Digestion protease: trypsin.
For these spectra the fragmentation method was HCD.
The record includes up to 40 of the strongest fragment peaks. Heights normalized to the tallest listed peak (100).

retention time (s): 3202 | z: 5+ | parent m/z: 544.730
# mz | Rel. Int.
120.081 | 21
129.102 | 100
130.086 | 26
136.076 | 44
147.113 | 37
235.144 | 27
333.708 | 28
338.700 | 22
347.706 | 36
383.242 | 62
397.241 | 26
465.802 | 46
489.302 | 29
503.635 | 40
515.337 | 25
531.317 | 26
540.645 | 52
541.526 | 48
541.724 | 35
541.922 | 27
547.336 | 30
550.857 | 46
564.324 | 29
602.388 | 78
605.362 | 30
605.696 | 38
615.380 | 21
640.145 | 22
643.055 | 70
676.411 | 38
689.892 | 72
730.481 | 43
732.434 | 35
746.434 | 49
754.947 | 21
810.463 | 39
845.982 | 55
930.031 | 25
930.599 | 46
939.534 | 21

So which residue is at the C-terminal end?
Lysine, written K.

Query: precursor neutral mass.
The calculation (m/z − 1.00728) × 5 returns 2718.614 Da.

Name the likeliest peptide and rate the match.
- YVRKFVLMRANIQAVSLKIQTLK [99%]

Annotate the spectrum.
120.08 → imm(F)
129.10 → y1-H2O
130.09 → y1-NH3
136.08 → imm(Y)
147.11 → y1
235.14 → a2
338.70 → b5-H2O 2+
347.71 → b5 2+
397.24 → b6 2+
465.80 → y8 2+
489.30 → y4
515.34 → y9 2+
540.65 → b13 3+
547.34 → b4
550.86 → y10 2+
564.32 → b14 3+
602.39 → y5
605.36 → y16 3+
605.70 → y16 3+ isotope
643.06 → y17 3+
689.89 → b11 2+
730.48 → y6
746.43 → b12 2+
810.46 → b13 2+
845.98 → b14 2+
930.03 → b16-H2O 2+
930.60 → y8

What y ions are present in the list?
y1, y4, y5, y6, y8, y9, y10, y16 and y17.

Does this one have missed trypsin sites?
The sequence shows 4: after R3, K4, R9 and K18.

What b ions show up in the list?
b4, b5, b6, b11, b12, b13 and b14.

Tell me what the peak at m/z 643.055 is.
Assignment for m/z 643.055: y17 3+, i.e. the last 17 residues (LMRANIQAVSLKIQTLK), charge 3+.